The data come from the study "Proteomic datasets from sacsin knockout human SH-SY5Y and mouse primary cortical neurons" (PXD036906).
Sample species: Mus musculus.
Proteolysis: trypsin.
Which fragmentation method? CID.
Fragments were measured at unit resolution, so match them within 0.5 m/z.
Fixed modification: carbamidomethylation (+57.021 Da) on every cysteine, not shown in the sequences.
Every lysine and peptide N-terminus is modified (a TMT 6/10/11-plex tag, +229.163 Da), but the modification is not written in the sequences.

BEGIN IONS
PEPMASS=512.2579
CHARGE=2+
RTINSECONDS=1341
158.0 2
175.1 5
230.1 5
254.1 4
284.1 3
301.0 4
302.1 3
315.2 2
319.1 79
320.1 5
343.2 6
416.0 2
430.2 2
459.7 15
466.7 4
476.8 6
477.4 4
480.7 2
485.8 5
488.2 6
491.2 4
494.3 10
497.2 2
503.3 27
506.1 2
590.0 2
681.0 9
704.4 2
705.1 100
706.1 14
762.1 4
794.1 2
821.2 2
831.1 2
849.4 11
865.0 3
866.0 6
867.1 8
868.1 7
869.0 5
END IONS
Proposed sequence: LSCDGSR
Certainty: very strong, 99%
Molecular formula: C37[13C]4H71N12[15N]O15S
Error: -0.5 ppm
Intensity explained: 68%
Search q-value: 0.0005
Protein match: Gamma-aminobutyric acid type B receptor subunit 1 (Gabbr1, Q9WV18)
Protein positions: 948-954
Organism: Mus musculus
Order taken from the database: C3-D4, G5-S6
Fragment ions: 175.1 [y1+], 301.0 [y3-H2O+], 315.2 [a1+], 319.1 [y3+], 343.2 [b1+], 416.0 [y4-H2O+], 430.2 [b2+], 503.3 [p-H2O++], 681.0 [y6+], 705.1 [b4+], 706.1 [b4+ M+1], 849.4 [b6+]